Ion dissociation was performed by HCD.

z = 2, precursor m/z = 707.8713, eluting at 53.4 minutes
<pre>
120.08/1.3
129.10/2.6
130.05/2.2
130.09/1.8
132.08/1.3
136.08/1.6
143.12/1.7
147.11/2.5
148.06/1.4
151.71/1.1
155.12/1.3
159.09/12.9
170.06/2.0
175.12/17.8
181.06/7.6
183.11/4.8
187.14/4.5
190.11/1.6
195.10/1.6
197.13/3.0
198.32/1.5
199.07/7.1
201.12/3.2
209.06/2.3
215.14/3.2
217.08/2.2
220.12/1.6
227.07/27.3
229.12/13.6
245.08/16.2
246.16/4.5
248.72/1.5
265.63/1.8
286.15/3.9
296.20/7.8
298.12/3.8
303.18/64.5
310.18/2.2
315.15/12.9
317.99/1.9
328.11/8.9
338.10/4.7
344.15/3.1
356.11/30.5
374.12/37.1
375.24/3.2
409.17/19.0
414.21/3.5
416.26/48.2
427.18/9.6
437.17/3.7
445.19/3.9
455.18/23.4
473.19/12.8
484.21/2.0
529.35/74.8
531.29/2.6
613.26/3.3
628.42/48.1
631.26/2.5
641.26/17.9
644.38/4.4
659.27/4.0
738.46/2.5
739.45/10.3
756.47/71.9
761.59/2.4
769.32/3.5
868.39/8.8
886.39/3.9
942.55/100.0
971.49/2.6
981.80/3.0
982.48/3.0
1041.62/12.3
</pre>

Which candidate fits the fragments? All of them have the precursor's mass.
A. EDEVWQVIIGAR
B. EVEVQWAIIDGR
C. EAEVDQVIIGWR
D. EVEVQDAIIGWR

EDEVWQVIIGAR, choice A.

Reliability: 0.99
Annotation: 175.12 [y1]; 246.16 [y2]; 303.18 [y3]; 416.26 [y4]; 529.35 [y5]; 628.42 [y6]; 756.47 [y7]; 942.55 [y8]; 1041.62 [y9]; 245.08 [b2]; 374.12 [b3]; 473.19 [b4]; 659.27 [b5]; 886.39 [b7]; 286.15 [y3-NH3]; 739.45 [y7-NH3]; 227.07 [b2-H2O]; 356.11 [b3-H2O]; 455.18 [b4-H2O]; 641.26 [b5-H2O]; 769.32 [b6-H2O]; 868.39 [b7-H2O]; 217.08 [a2]; 445.19 [a4]; 201.12 [EV-CO internal]; 229.12 [EV internal]; 315.15 [WQ internal]; 344.15 [DEV internal]; 414.21 [VWQ internal]; 159.09 [W immonium]